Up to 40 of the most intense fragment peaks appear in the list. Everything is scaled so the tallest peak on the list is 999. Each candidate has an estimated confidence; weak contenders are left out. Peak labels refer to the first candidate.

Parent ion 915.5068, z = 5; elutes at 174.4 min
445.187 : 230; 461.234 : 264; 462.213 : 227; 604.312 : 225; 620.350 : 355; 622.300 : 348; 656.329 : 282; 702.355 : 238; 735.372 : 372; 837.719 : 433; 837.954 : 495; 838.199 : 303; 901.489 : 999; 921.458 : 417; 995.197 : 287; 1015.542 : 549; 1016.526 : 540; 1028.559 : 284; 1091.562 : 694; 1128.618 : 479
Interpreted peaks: 461.234 = b7++, 604.312 = y5+, 622.300 = b5+, 735.372 = b6+, 901.489 = y8+, 921.458 = b7+, 1015.542 = y9+, 1028.559 = y18++, 1128.618 = y10+
Proposed sequence: HQNELLWMAFVALILRPLMIGAHDVLVHQVINPSLANMIR - 0.60

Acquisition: Species sampled: Cupriavidus metallidurans CH34. Experimental condition: medium: Tris-buffered mineral salt medium with sodium gluconate. The proteins were cleaved with trypsin. Spectra from Orbitrap Exploris 480, fragmentation method HCD.